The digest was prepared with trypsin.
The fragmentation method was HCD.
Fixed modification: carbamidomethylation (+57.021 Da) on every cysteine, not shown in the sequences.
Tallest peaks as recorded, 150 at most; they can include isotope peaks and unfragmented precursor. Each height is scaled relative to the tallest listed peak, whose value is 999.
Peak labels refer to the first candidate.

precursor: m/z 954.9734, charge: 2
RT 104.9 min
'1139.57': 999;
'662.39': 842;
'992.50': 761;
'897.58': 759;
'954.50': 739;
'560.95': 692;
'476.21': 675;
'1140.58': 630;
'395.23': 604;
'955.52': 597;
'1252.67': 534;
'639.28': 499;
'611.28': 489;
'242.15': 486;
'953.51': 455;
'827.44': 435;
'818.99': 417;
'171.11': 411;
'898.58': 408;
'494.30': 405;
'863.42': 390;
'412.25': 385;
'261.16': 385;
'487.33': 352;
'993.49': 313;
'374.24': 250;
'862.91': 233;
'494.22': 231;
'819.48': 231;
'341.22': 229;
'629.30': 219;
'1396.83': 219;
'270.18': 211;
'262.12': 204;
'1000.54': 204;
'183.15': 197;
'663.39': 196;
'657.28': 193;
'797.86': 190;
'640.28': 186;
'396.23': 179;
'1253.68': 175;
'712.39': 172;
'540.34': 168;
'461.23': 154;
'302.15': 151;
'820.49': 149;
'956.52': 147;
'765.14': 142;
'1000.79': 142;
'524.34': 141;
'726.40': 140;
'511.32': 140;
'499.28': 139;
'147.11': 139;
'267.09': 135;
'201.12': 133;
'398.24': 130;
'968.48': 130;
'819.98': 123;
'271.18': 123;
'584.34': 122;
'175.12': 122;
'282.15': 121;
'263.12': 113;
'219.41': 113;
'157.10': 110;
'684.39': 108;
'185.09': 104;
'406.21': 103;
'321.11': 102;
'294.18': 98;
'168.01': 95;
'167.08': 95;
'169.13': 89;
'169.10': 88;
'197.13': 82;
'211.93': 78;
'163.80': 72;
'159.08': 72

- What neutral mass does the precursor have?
  1907.932 Da, where the mass equals 2 times (m/z − 1.00728).

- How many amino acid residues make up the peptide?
  Its length is 17 residues.

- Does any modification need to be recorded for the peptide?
  Yes, the following: cyclisation to pyroglutamate on the N-terminus.

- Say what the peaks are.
  147.11: y1
294.18: y2
395.23: y3
494.30: y4
662.39: y6
992.50: y9
1139.57: y10
494.22: b5
657.28: b6
476.21: b5-H2O
639.28: b6-H2O
282.15: a3
629.30: a6
396.23: y3 M+1
640.28: b6-H2O M+1
663.39: y6 M+1
1140.58: y10 M+1

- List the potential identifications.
  [Gln->pyro-Glu]-QPTPSYLFSQDPAVTFK - high, 99%

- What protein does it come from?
  Histone-lysine N-methyltransferase SETD1B (SETD1B, Q9UPS6), residues 293 to 309.

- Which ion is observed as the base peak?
  The peak at m/z 1139.57 is assigned to y10, which represents the last 10 residues (FSQDPAVTFK), charge 1+.

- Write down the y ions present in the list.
  y1, y2, y3, y4, y6, y9 and y10.